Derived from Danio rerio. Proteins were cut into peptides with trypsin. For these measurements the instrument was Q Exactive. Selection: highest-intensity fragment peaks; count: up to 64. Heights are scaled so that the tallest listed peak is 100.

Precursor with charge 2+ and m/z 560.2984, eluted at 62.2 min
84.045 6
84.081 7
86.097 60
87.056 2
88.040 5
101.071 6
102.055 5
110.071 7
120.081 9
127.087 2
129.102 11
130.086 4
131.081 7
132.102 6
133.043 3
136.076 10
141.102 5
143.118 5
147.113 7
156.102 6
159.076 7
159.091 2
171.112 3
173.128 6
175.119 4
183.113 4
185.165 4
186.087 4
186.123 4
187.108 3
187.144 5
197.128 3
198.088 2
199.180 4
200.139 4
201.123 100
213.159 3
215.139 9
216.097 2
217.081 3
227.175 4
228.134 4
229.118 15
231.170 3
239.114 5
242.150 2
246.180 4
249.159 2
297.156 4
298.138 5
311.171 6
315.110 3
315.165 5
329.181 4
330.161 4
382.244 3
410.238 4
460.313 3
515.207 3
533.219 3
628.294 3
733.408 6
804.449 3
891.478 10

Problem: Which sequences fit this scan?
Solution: DISASADTIVK
Probability: 99%

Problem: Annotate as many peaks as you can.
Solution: 84.081: Imm-K-17, 86.097: Imm-L/I, 88.040: a1, 129.102: y1-18, 130.086: y1-17, 131.081: internal SA-28, 147.113: y1, 159.076: internal SA, 185.165: internal IV-28, 187.144: internal TI-28, 197.128: internal TI-18, 201.123: a2, 213.159: internal IV, 215.139: internal TI, 217.081: internal DT, 229.118: b2, 246.180: y2, 298.138: b3-18, 460.313: y4, 733.408: y7, 804.449: y8, 891.478: y9

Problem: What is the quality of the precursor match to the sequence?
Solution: +0.3 ppm, based on a calculated m/z of 560.2982.